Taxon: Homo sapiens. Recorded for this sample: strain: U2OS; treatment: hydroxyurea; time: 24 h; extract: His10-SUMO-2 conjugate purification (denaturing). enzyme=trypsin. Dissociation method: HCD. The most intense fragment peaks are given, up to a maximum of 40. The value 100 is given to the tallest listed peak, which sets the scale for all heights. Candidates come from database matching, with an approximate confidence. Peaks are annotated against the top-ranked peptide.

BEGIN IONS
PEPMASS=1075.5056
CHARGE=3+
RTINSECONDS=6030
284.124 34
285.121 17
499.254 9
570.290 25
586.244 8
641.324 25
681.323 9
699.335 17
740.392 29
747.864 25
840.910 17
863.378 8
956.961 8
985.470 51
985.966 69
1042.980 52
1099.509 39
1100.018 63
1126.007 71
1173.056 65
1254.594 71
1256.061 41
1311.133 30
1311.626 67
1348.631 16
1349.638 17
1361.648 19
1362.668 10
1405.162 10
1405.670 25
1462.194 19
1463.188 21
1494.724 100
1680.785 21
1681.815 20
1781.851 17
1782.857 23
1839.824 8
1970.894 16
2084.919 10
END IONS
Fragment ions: 699.335 (y11²⁺), 1494.724 (y12), 747.864 (y12²⁺), 1680.785 (y13), 840.910 (y13²⁺), 1781.851 (y14), 956.961 (y15²⁺), 985.470 (y16²⁺), 2084.919 (y17), 1042.980 (y17²⁺), 1099.509 (y18²⁺), 1173.056 (y19²⁺), 1254.594 (y20²⁺), 1311.133 (y21²⁺), 1361.648 (y22²⁺), 1405.162 (y23²⁺), 1462.194 (y24²⁺), 284.124 (b3-H2O), 586.244 (b6-H2O), 863.378 (b8-NH3), 985.966 (y16²⁺ iso1), 1100.018 (y18²⁺ iso1), 1311.626 (y21²⁺ iso1), 1405.670 (y23²⁺ iso1), 1782.857 (y14 iso1)
Candidates:
1. DSVNSTLYFIDGMTWPEVLRVYC(+57.02)ESDK [99%]
Formula: C143H214N34O47S2; Calculated monoisotopic mass: 3223.4842 Da; Matched intensity: 72%; Bond coverage: 14 of 26; From protein: Nucleosome-remodeling factor subunit BPTF (BPTF, Q12830); Location: 312-338; Organism: Homo sapiens; Observed mass: 3223.495 Da